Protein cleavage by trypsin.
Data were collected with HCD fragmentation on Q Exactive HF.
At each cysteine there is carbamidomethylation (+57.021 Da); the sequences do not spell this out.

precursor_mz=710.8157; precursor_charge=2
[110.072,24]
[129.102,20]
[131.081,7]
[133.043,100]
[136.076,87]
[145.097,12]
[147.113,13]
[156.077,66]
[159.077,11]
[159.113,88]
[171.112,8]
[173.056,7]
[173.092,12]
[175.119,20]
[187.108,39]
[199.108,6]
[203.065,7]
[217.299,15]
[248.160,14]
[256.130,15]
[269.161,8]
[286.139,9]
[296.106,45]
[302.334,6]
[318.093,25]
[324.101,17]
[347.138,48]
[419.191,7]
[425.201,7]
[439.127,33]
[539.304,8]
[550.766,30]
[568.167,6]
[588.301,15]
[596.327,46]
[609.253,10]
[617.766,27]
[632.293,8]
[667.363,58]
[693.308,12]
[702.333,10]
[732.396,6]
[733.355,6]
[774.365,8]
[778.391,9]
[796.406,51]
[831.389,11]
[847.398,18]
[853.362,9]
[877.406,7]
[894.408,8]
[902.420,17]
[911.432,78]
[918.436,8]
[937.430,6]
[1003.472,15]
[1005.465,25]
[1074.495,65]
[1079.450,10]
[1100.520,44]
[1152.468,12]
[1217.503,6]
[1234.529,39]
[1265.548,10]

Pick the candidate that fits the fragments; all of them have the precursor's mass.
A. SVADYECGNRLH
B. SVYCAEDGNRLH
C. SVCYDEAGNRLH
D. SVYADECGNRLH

(C)
Matching b and y ions: 9 for A, 10 for B, 14 for C and 9 for D.

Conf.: 0.99
Peak annotations: C(cam) immonium at 133.043, a2+ at 159.113, Y immonium at 136.076, y8+ at 911.432, y1+ at 156.077, y9+ at 1074.495, y6+ at 667.363, y7+ at 796.406, b3+ at 347.138, y5+ at 596.327, int(CY-CO) at 296.106, y10+ at 1234.529, b2+ at 187.108, int(CYD) at 439.127, y10++ at 617.766, H immonium at 110.072, int(CY) at 324.101, b10+ at 1152.468, b11+ at 1265.548, y10-NH3++ at 609.253, y7-H2O+ at 778.391, y4+ at 539.304, y2+ at 269.161, y8-NH3+ at 894.408, int(CYDE) at 568.167, y10-NH3+ at 1217.503